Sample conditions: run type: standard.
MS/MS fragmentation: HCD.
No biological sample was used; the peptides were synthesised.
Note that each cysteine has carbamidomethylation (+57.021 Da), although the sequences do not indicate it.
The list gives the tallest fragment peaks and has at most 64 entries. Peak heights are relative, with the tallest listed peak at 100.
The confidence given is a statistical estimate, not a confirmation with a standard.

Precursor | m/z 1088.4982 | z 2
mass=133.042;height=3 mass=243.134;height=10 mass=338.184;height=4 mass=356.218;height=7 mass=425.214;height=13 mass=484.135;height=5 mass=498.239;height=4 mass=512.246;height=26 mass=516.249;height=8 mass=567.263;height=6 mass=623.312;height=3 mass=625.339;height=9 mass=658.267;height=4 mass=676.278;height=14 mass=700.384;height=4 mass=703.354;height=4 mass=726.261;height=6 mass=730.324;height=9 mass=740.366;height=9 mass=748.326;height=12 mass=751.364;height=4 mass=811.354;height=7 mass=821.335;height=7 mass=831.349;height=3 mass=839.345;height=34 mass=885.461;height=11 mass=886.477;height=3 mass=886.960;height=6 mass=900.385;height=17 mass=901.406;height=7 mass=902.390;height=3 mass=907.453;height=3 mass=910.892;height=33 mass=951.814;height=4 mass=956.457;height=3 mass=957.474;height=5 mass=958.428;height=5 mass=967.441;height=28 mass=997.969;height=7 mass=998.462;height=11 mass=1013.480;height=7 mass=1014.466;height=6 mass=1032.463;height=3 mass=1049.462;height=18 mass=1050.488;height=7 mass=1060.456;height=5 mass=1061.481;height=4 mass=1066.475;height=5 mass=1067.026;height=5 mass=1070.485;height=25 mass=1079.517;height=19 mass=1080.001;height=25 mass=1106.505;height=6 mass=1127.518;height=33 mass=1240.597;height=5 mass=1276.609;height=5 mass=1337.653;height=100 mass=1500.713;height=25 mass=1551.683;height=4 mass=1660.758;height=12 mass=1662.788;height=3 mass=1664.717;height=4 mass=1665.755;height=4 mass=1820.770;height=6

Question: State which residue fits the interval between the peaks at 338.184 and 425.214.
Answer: The distance between the peaks is 87.030, which fits the residue mass of serine (S), 87.032.

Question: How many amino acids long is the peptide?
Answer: Number of residues: 18.

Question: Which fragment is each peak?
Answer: 338.184 y2 +RY; 425.214 y3 +S; 512.246 y4 +S; 625.339 y5 +L; 740.366 y6 +D; 900.385 y7 +C; 1013.480 y8 +L; 1070.485 y9 +G; 1127.518 y10 +G; 1240.597 y11 +L; 1337.653 y12 +P; 1500.713 y13 +Y; 1660.758 y14 +C; 1820.770 y15 +C; 910.892 y15^2; 967.441 y16^2 +I; 243.134 b2 +EI; 356.218 b3 +I; 516.249 b4 +C; 676.278 b5 +C; 839.345 b6 +Y; 1049.462 b8 +PL; 1106.505 b9 +G; 1276.609 b11 +GL; 1551.683 b13 +CD; 1664.717 b14 +L; 997.969 b17^2 +SSR; 902.390 y15-NH3^2; 958.428 y16-H2O^2; 498.239 b4-H2O; 658.267 b5-H2O; 821.335 b6-H2O; 1080.001 prec-NH3^2; 484.135 int. CCY; 133.042 Imm-C(cam); 998.462 b17^2 isotope

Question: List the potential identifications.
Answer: EIICCYPLGGLCDLSSRY
Chance of being right: 99%
Next best: none in contention